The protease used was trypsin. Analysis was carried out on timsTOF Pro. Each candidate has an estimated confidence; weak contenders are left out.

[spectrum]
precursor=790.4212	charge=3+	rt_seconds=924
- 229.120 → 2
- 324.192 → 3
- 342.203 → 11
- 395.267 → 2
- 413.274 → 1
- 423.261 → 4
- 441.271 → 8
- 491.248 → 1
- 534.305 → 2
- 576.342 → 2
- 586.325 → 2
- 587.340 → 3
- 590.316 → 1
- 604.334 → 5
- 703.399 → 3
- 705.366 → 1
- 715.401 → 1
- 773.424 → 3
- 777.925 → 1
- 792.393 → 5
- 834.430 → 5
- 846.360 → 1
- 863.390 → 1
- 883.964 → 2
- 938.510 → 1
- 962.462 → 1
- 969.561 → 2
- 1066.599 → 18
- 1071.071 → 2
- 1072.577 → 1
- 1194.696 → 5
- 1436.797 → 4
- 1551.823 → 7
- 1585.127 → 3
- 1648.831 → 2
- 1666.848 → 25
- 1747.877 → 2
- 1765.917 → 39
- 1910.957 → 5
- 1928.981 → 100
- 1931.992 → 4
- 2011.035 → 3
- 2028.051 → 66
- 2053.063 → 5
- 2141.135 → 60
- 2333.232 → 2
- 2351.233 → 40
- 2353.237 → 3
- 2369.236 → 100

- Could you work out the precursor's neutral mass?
  Computed: 2368.242 Da. Method: (m/z − 1.00728) × 3.

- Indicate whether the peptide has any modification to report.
  No reportable modification.

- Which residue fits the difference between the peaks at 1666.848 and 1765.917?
  The separation is 99.069, consistent with valine (V) at residue mass 99.068.

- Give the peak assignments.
  773.42  y7
1066.60  y10
1194.70  y11
1436.80  y13
1551.82  y14
1666.85  y15
1765.92  y16
1928.98  y17
2028.05  y18
2141.14  y19
1071.07  y19++
229.12  b2
342.20  b3
441.27  b4
604.33  b5
703.40  b6
1648.83  y15-H2O
1910.96  y17-H2O
2011.04  y18-NH3
324.19  b3-H2O
423.26  b4-H2O
586.33  b5-H2O
413.27  a4
576.34  a5
2369.24  p

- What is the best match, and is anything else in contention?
  EVIVYVDDNQKPPVGEGLNRK (99%)

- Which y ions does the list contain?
  y7, y10, y11, y13, y14, y15, y16, y17, y18 and y19.